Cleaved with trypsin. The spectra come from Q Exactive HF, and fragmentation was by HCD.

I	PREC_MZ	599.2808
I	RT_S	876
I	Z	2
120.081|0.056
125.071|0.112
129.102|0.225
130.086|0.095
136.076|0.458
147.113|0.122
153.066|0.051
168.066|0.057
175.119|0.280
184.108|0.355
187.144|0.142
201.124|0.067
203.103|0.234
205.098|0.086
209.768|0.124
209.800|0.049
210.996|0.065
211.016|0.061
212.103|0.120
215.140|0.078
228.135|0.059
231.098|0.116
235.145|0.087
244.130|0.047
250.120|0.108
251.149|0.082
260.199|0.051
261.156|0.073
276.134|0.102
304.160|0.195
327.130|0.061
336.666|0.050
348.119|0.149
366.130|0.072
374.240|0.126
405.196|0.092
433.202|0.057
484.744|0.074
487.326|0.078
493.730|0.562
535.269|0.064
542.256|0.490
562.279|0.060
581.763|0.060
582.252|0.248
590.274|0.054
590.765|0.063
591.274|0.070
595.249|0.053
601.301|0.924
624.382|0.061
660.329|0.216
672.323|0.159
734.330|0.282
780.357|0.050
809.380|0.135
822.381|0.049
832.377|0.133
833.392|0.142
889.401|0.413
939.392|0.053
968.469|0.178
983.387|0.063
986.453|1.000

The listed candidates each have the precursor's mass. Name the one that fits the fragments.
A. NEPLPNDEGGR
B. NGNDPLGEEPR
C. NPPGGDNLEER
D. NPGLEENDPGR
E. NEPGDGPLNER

C (NPPGGDNLEER). b and y ions matched to peaks: 3 for A, 2 for B, 10 for C, 5 for D and 4 for E.

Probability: 99%
Peak annotations: y1+ (175.12), a2+ (184.11), b2+ (212.10), y2+ (304.16), int PGGD (327.13), y3+ (433.20), y9++ (493.73), y10++ (542.26), p-H2O++ (590.27), p-NH3++ (590.77), y5+ (660.33), y7+ (832.38), y8+ (889.40), y9+ (986.45)